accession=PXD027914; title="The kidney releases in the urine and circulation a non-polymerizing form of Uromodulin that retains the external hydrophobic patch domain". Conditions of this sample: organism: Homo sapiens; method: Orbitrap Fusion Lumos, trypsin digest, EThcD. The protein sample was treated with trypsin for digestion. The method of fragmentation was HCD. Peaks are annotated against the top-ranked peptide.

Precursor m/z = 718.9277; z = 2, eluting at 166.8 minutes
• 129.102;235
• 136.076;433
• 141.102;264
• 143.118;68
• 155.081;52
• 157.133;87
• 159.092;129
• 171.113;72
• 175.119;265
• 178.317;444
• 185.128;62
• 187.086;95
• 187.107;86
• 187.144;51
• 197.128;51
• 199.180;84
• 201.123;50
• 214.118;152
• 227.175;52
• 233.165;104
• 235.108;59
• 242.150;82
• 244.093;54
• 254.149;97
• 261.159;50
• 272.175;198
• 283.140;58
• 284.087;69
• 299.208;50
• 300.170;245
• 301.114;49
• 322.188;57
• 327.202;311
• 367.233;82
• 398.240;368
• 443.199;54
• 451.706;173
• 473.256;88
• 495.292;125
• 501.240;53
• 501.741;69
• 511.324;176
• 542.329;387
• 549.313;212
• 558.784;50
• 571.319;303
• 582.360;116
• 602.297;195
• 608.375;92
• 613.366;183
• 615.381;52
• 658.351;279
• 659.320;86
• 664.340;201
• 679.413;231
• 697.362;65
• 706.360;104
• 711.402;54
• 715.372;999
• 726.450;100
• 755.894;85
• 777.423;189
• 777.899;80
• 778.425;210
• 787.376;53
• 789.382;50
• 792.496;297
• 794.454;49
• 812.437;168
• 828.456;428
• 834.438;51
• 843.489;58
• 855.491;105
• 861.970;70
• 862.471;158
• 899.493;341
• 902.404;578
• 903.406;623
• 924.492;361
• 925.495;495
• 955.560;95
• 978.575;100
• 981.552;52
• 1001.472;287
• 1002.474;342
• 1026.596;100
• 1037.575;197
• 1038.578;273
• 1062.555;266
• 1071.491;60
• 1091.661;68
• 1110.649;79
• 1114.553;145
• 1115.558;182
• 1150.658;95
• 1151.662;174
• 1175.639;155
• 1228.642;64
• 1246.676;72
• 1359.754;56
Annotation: y5 at 542.33, y6 +A at 613.37, y7 +L at 726.45, y8 +E at 855.49, y11 +ALA at 1110.65, b2 +[+43.0058]-VA at 214.12, b3 +L at 327.20, b4 +A at 398.24, b5 +L at 511.32, b6 +A at 582.36, b7 +E at 711.40, y1-H2O at 129.10, a3 at 299.21
Candidate sequences:
1. [+43.0058]-VALALAELAPANLK	40%
Observed mass: 1435.841 Da